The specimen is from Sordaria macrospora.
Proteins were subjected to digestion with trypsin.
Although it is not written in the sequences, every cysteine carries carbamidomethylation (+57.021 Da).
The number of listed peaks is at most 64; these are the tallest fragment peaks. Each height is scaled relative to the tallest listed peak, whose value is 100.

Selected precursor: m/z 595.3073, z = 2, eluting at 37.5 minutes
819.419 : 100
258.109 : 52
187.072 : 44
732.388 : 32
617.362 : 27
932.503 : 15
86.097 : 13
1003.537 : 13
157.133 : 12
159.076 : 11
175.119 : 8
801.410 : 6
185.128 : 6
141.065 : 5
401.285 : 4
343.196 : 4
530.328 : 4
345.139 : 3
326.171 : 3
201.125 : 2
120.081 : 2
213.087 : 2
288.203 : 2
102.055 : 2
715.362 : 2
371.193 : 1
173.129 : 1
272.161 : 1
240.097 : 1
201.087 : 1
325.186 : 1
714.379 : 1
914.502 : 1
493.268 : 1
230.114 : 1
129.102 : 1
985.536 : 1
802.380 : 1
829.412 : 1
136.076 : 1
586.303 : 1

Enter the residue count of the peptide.
11 residues.

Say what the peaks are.
175.119 (y1 +R), 288.203 (y2 +I), 401.285 (y3 +L), 530.328 (y4 +E), 617.362 (y5 +S), 732.388 (y6 +N[Deamidated]), 819.419 (y7 +S), 932.503 (y8 +L), 1003.537 (y9 +A), 187.072 (b2 +GE), 258.109 (b3 +A), 371.193 (b4 +L), 714.379 (y6-H2O), 715.362 (y6-NH3), 801.410 (y7-H2O), 914.502 (y8-H2O), 985.536 (y9-H2O), 493.268 (y9-H2O++), 240.097 (b3-H2O), 159.076 (a2), 230.114 (a3), 343.196 (a4), 586.303 (p-H2O++), 157.133 (internal AL-CO), 173.129 (internal LS-CO), 185.128 (internal AL), 201.087 (internal EA), 201.125 (internal LS), 272.161 (internal ALS), 86.097 (Imm-L/I), 102.055 (Imm-E)

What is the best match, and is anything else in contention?
GEALSN[Deamidated]SELIR [99%]